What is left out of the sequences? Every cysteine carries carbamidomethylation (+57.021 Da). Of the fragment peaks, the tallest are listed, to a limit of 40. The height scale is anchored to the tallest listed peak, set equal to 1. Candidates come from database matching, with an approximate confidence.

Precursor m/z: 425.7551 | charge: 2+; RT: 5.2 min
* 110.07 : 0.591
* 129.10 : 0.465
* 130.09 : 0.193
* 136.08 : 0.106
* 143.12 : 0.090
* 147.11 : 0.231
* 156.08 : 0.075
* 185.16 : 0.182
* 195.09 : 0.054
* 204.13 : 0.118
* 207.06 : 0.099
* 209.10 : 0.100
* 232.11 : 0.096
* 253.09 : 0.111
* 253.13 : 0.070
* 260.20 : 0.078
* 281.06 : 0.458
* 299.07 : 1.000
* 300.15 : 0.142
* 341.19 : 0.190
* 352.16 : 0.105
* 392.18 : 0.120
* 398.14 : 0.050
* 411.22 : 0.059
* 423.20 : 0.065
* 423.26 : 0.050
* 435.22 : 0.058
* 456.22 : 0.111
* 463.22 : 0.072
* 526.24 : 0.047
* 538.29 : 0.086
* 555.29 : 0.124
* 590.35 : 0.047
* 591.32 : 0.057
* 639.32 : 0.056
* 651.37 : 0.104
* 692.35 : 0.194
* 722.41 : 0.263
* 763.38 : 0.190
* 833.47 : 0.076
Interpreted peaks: 147.11: y(1); 260.20: y(2); 423.26: y(3); 538.29: y(4); 651.37: y(5); 722.41: y(6); 129.10: y(1)-H2O; 130.09: y(1)-NH3; 411.22: b(4)-NH3; 136.08: Y immonium
Peptide call: KALDYIK
Confidence: uncertain
Lower-ranked matches: KAIDYIK [uncertain]
Mass alone cannot separate the I and L versions.
Neutral mass: 849.496 Da

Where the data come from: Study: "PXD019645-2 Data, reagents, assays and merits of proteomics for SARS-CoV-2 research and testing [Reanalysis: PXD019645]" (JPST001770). Proteolysis: trypsin. Note that the instrument was Orbitrap Fusion Lumos.